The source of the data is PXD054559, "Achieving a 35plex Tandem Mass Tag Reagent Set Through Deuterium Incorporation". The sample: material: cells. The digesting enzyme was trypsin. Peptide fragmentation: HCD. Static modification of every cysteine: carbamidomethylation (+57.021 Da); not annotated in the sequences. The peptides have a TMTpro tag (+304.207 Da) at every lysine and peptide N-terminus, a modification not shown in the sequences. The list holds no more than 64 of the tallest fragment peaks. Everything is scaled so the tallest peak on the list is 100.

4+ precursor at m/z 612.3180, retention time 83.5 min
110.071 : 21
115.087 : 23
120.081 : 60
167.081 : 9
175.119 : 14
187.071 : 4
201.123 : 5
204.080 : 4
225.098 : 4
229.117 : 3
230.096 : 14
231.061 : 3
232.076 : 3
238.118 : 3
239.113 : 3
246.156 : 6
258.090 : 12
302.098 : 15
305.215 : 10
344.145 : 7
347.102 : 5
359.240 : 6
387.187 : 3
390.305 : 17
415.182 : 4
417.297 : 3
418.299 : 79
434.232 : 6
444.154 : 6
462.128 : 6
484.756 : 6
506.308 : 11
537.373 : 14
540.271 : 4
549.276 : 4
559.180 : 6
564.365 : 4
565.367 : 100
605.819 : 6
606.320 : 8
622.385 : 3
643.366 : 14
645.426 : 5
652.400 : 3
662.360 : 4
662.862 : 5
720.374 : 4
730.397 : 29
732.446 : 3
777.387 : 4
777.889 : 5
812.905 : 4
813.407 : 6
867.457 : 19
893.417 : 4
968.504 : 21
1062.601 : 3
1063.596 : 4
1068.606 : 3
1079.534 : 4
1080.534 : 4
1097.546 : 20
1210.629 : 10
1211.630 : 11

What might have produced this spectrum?
LFPCADDLLETHSHFLAR (very high, 99%)

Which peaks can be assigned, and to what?
175.12,y1
246.16,y2
359.24,y3
506.31,y4
643.37,y5
730.40,y6
867.46,y7
434.23,y7²⁺
968.50,y8
484.76,y8²⁺
1097.55,y9
549.28,y9²⁺
1210.63,y10
605.82,y10²⁺
662.36,y11²⁺
777.39,y13²⁺
812.91,y14²⁺
418.30,b1
565.37,b2
1079.53,y9-H2O
540.27,y9-H2O²⁺
390.31,a1
537.37,a2
187.07,int(AD)
201.12,int(DL-CO)
204.08,int(CA-CO)
225.10,int(HS)
229.12,int(DL)
230.10,int(PC-CO)
231.06,int(DD)
232.08,int(CA)
239.11,int(TH)
258.09,int(PC)
302.10,int(ADD)
344.15,int(DDL)
347.10,int(CAD)
415.18,int(ADDL)
444.15,int(PCAD)
462.13,int(CADD)
559.18,int(PCADD)
110.07,imm H
120.08,imm F
305.22,tag ion
606.32,y10²⁺ 13C
662.86,y11²⁺ 13C
777.89,y13²⁺ 13C
813.41,y14²⁺ 13C
1080.53,y9-H2O 13C
1211.63,y10 13C

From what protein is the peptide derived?
Rho guanine nucleotide exchange factor 18 (ARHGEF18, Q6ZSZ5), residues 491 to 508.

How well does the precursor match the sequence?
m/z calculated: 612.3182. Resulting error: -0.3 ppm.

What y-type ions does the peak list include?
y1, y2, y3, y4, y5, y6, y7, y8, y9, y10, y11, y13 and y14.

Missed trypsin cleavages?
None.